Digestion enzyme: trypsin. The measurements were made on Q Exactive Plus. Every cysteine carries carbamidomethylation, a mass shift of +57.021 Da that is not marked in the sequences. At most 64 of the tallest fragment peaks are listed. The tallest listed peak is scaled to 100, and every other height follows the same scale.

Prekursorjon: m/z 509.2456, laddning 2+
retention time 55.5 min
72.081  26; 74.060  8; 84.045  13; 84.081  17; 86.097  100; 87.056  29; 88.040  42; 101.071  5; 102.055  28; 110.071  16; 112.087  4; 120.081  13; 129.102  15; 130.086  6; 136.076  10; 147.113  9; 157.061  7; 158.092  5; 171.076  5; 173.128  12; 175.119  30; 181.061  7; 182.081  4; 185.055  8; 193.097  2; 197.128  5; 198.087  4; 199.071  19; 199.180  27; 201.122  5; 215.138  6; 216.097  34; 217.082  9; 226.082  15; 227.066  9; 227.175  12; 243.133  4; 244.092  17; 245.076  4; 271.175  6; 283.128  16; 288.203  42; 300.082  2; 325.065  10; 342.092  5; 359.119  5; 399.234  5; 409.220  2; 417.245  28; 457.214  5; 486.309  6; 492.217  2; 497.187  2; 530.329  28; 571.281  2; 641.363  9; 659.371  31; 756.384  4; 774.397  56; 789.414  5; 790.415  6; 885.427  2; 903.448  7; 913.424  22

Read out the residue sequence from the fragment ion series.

Precursor at m/z 509.2456 and 2+, hence neutral mass 1016.477 Da.

y ladder as read from the C-terminus, with water plus a proton (19.018) as the base:
y1 175.119: +156.101 = R
y2 288.203: +113.084 = L/I
y3 417.245: +129.042 = E
y4 530.329: +113.084 = L/I
y5 659.371: +129.042 = E
y6 774.397: +115.026 = D
y7 903.448: +129.051 = E
Delta mass, final y ion to intact peptide (MH+): 114.04 = N

b series, N-terminal end first, starting from the mass of a proton (1.007):
b2 244.092: +243.085 = a gap (could be D + Q, or E + N, or G + W, in either order)
b3 359.119: +115.027 = D

The matched peptide is NEDELELR, calculated mass 1016.477 Da. Note that the steps do not separate L from I.

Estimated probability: 99%
Matched peaks: 175.119 y1, 288.203 y2, 417.245 y3, 530.329 y4, 659.371 y5, 774.397 y6, 903.448 y7, 244.092 b2, 359.119 b3, 158.092 y1-NH3, 271.175 y2-NH3, 399.234 y3-H2O, 641.363 y5-H2O, 756.384 y6-H2O, 885.427 y7-H2O, 226.082 b2-H2O, 227.066 b2-NH3, 342.092 b3-NH3, 87.056 a1, 216.097 a2, 215.138 EL-CO internal, 217.082 ED-CO internal, 243.133 EL internal, 245.076 ED internal, 84.045 E-H2O immonium, 86.097 L/I immonium, 88.040 D immonium, 102.055 E immonium, 112.087 R-NH3 immonium